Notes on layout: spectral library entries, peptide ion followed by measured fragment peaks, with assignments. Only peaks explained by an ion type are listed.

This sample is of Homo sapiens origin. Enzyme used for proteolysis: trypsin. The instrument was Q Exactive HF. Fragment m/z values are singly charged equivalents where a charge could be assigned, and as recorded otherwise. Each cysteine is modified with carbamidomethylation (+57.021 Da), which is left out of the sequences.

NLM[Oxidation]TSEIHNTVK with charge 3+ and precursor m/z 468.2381
(102.055,68)[E immonium] (110.072,169)[H immonium] (129.102,651)[y1-H2O] (130.086,370)[y1-NH3] (147.113,552)[y1] (200.139,1000)[a2] (211.107,50)[b2-NH3] (228.134,116)[b2] (246.181,103)[y2] (299.668,71)[y5++]
(311.171,43)[b3-CH4SO] (347.229,50)[y3] (420.732,45)[y7++] (452.224,43)[internal HNTV] (461.271,232)[y4] (580.319,45)[y5-H2O] (598.330,445)[y5] (711.414,434)[y6] (840.457,137)[y7] (909.477,42)[y8-H2O]
(927.491,599)[y8] (1010.525,222)[y9-H2O] (1028.536,556)[y9] (1111.573,256)[y10-CH4SO] (1157.559,142)[y10-H2O] (1175.571,228)[y10]
Confidence: very high

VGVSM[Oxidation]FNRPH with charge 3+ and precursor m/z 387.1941
(110.072,123)[H immonium] (120.081,91)[F immonium] (129.102,859)[a2] (156.077,121)[y1] (157.097,300)[b2] (159.113,36)[internal VS-CO] (169.097,27)[internal VS-H2O] (187.108,59)[internal VS] (226.119,60)[internal GVS-H2O] (235.075,87)[internal SM[Oxidation]]
(235.119,70)[y2-H2O] (244.129,57)[internal GVS] (253.130,141)[y2] (335.674,33)[y5++] (409.231,100)[y3] (418.219,36)[internal FNR] (443.703,27)[y7-H2O++] (444.194,29)[y7-NH3++] (470.244,35)[y8-CH4SO++] (502.243,49)[y8++]
(523.274,323)[y4] (670.342,772)[y5] (753.380,197)[y6-CH4SO] (817.378,238)[y6] (840.411,687)[y7-CH4SO] (886.399,25)[y7-H2O] (904.410,1000)[y7] (996.501,240)[y9-CH4SO] (1060.499,239)[y9]
Confidence: very high

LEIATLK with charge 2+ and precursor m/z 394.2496
(129.102,289)[y1-H2O] (130.086,207)[y1-NH3] (147.113,428)[y1] (215.139,585)[a2] (225.123,464)[b2-H2O] (242.186,50)[y2-H2O] (243.134,250)[b2] (260.197,314)[y2] (264.181,48)[y5-H2O++] (268.165,189)[internal IAT-H2O]
(273.186,26)[y5++] (286.176,258)[internal IAT] (338.207,103)[b3-H2O] (356.218,45)[b3] (361.244,355)[y3] (414.271,104)[y4-H2O] (427.255,49)[b4] (432.281,518)[y4] (510.293,51)[b5-H2O] (527.355,85)[y5-H2O]
(545.366,1000)[y5] (656.398,30)[y6-H2O]
Confidence: very high

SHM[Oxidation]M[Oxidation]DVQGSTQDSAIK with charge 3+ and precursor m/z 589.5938
(101.071,204)[Q immonium] (110.072,43)[H immonium] (129.102,311)[y1-H2O] (130.086,96)[y1-NH3] (147.113,254)[y1] (157.134,78)[internal AI-CO] (171.076,16)[internal ST-H2O] (185.129,66)[internal AI] (189.087,16)[internal ST] (212.103,16)[internal TQ-H2O]
(225.098,72)[b2] (230.113,42)[internal TQ] (242.186,44)[y2-H2O] (260.088,48)[b4++] (260.197,61)[y2] (331.235,19)[y3] (372.134,36)[b3] (381.704,56)[y7++] (410.106,36)[internal M[Oxidation]M[Oxidation]D] (418.267,159)[y4]
(459.676,21)[b8++] (519.169,47)[b4] (533.293,160)[y5] (570.198,85)[b5-CH4SO] (634.196,1000)[b5] (644.326,50)[y6-NH3] (661.352,151)[y6] (669.267,106)[b6-CH4SO] (705.270,535)[a6] (733.265,404)[b6]
(744.392,19)[y7-H2O] (762.400,232)[y7] (797.323,18)[b7-CH4SO] (849.431,129)[y8] (861.326,35)[b7] (888.444,30)[y9-H2O] (906.454,624)[y9] (1016.501,114)[y10-H2O] (1017.486,165)[y10-NH3] (1034.511,119)[y10]
Confidence: very high